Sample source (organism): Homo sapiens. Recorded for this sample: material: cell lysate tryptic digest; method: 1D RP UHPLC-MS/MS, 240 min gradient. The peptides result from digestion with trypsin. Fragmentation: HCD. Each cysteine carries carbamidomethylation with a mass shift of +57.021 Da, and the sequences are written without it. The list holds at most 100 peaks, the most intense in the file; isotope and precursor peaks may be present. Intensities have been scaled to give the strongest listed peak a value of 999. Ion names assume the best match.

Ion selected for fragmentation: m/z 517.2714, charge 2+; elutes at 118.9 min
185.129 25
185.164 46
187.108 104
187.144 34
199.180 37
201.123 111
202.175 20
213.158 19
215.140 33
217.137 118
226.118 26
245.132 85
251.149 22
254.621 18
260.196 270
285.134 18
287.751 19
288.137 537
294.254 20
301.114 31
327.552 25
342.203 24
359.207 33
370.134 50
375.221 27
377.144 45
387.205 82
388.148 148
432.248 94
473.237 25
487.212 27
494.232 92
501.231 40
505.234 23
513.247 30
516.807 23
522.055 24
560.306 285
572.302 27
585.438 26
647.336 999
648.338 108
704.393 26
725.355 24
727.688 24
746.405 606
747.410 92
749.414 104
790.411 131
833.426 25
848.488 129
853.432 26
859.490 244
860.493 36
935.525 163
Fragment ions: 260.196 y2 +IK; 375.221 y3 +D; 432.248 y4 +G; 560.306 y6 +GA; 647.336 y7 +S; 746.405 y8 +V; 859.490 y9 +L; 288.137 b2 +[Carbamyl]-ML; 387.205 b3 +V; 513.247 b5-H2O; 359.207 a3; 185.164 internal LV-CO; 187.108 internal VS; 213.158 internal LV; 301.114 internal GAGD; 648.338 y7 13C; 747.410 y8 13C; 860.493 y9 13C
Sequence: [Carbamyl]-MLVSGAGDIK
P(correct): 99%
PTMs: carbamylation on the N-terminus; Formula: C43H76N12O15S; Mass error: +0.8 ppm; Intensity explained: 66%; Backbone bonds with an ion: 7 of 9; Observed mass: 1032.528 Da; Order not fixed by the main ion series: G5-A6, I9-K10